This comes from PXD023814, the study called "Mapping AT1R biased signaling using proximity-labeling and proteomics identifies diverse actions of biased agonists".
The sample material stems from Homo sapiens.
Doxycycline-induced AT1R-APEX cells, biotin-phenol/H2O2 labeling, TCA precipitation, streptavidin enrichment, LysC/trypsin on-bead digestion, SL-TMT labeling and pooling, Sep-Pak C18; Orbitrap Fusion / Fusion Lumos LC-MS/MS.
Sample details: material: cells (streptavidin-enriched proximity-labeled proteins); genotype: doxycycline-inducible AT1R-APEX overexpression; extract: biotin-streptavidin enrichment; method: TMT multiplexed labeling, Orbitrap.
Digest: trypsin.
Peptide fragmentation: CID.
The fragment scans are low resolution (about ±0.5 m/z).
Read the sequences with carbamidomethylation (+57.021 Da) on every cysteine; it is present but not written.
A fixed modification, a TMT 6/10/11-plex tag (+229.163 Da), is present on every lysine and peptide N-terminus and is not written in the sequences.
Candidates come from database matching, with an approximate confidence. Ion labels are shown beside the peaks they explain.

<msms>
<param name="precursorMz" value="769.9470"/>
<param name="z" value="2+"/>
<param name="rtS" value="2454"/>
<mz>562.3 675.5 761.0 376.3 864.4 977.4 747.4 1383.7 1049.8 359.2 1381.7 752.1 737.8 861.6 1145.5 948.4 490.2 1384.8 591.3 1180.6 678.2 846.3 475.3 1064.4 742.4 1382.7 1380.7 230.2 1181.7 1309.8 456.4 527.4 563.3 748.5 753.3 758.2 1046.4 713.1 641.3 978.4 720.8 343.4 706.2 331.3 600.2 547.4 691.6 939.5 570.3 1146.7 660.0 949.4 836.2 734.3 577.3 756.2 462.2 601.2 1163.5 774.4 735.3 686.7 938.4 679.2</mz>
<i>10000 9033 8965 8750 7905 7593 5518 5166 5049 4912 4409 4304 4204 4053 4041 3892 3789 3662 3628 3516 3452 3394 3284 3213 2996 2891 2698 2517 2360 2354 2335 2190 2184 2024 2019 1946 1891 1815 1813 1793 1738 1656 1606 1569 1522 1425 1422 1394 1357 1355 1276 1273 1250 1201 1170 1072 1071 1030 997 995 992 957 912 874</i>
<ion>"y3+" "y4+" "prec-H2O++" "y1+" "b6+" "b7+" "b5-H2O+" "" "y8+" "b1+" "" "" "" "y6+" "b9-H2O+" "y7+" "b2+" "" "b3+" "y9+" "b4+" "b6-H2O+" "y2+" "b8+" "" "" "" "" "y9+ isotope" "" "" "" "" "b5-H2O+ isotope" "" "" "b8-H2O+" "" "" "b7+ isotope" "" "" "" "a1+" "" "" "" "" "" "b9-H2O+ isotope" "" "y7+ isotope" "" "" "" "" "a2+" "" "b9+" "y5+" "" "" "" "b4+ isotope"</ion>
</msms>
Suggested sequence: EMTSSVISVK
Estimated confidence: secure
Alternatives: none
Modified residues: only the fixed ones | Chemical formula: C61[13C]8H121N13[15N]2O21S | Monoisotopic mass: 1537.8791 Da | Mass error: +0.2 ppm | Explained intensity: 63% | From protein: Coxsackievirus and adenovirus receptor (CXADR, P78310) | Neutral mass: 1537.879 Da | Termini: one end was not made by the enzyme | Residues the ladder does not order: none